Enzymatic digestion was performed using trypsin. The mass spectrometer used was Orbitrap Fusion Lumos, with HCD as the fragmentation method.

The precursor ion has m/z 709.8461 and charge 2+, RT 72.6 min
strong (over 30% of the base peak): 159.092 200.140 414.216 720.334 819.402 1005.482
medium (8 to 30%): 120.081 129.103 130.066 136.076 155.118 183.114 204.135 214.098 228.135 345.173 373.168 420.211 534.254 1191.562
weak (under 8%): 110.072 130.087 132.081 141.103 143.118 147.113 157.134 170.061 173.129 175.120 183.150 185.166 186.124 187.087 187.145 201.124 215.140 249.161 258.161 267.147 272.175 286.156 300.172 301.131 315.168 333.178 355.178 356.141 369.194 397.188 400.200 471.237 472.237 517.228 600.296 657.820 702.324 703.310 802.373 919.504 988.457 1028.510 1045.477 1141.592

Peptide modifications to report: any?
No modification to report.

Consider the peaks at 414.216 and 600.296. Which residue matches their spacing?
The difference is 186.080, which corresponds to tryptophan (W), residue mass 186.079.

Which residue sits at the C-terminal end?
Lysine (K).

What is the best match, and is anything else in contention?
NLWWVWNSEGK
Chance of being right: 99%
Lower-ranked matches: -

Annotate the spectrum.
129.10 y(1)-18, 130.09 y(1)-17, 147.11 y(1), 159.09 Imm-W, 186.12 y(2)-18, 200.14 a(2), 204.14 y(2), 228.14 b(2), 258.16 WV-28 internal, 272.18 LW-28 internal, 286.16 WV internal, 300.17 LW internal, 301.13 WN internal, 315.17 y(3)-18, 333.18 y(3), 345.17 WW-28 internal, 373.17 WW internal, 397.19 b(3)-17, 400.20 VWN internal, 414.22 b(3), 420.21 y(4), 472.24 WWV internal, 517.23 y(5)-17, 534.25 y(5), 600.30 b(4), 702.32 y(6)-18, 703.31 y(6)-17, 720.33 y(6), 802.37 y(7)-17, 819.40 y(7), 988.46 y(8)-17, 1005.48 y(8), 1191.56 y(9)

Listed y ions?
y1, y2, y3, y4, y5, y6, y7, y8 and y9.